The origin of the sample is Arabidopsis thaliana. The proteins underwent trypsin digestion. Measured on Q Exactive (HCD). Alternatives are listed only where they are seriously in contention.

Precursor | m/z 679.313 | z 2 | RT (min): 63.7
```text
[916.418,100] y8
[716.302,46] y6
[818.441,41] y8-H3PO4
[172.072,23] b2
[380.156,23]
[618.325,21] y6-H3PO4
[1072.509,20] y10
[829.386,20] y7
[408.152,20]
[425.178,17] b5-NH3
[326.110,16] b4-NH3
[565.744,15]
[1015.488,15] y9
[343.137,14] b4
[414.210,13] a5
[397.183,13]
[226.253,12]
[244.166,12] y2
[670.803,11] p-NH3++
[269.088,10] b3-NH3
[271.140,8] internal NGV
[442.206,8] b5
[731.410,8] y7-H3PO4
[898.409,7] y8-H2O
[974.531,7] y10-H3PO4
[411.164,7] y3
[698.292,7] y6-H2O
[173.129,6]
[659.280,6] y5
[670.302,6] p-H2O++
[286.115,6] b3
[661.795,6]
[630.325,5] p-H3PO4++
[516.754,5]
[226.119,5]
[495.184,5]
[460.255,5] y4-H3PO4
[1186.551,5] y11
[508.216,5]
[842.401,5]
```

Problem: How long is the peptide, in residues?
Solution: It has 13 residues.

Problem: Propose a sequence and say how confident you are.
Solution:
#1 GNNGVSIGTFS[Phospho]PK (confidence 99%)

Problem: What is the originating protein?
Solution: Zinc finger CCCH domain-containing protein 43 (At3g48440, Q9STM4), residues 245 to 257; number of other genes with the same peptide: 4.

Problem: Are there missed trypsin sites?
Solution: No site was missed.

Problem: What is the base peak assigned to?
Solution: m/z 916.418 is labelled y8, which refers to the last 8 residues (SIGTFSPK), charge 1+.

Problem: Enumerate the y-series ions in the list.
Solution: y2, y3, y5, y6, y7, y8, y9, y10 and y11.